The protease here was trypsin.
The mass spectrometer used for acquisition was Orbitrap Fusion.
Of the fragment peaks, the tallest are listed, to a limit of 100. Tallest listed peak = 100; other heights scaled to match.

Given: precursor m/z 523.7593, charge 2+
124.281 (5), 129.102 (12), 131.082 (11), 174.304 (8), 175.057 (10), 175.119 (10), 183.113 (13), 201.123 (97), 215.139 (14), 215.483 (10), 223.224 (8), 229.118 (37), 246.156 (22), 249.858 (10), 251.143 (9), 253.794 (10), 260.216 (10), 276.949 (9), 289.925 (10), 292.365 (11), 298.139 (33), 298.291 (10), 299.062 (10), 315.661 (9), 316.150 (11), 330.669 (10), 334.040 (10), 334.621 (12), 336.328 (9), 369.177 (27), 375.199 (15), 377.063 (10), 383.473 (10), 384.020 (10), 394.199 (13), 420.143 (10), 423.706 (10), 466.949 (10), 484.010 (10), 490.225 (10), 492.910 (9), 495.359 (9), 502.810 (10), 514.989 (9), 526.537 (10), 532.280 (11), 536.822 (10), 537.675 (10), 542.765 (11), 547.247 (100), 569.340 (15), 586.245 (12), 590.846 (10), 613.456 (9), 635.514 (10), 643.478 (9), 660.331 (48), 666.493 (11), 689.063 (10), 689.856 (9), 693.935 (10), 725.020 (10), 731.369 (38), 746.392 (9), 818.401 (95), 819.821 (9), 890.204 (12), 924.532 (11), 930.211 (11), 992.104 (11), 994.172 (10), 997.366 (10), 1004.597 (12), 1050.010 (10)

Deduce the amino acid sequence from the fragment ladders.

Charge 2+ and m/z 523.7593 put the neutral mass of the precursor at 1045.504 Da.

Reading the y ions from the C-terminus, with water plus a proton (19.018) as the start:
y1 175.119: +156.101 = R
y2 246.156: +71.037 = A
y3 375.199: +129.043 = E
y4 490.225: +115.026 = D
y5 547.247: +57.022 = G
y6 660.331: +113.084 = L/I
y7 731.369: +71.038 = A
y8 818.401: +87.032 = S
Taking the last y ion from MH+ leaves 228.11 = perhaps D + L/I, or E + V, or M + P (order unknown)

Reading from the N-terminal end, the b series starts at a proton (1.007):
b2 229.118: +228.111 = perhaps D + L/I, or E + V, or M + P (order unknown)
b3 316.150: +87.032 = S

So far the sequence reads [gap 228.111]SALGDEAR, with masses in place of the unread parts. Mass does not tell L from I, so L stands for either.

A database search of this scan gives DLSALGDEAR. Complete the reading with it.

228.111 = DL (calculated 228.111)
Calculated mass 1045.504 Da; observed 1045.504 Da.

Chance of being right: 0.99
Peak assignments:
ion	m/z
y1	175.119
a2	201.123
b2	229.118
y2	246.156
b3-H2O	298.139
b3	316.150
y6²⁺	330.669
b4-H2O	369.177
y3	375.199
y4	490.225
y5	547.247
y6	660.331
y7	731.369
y8	818.401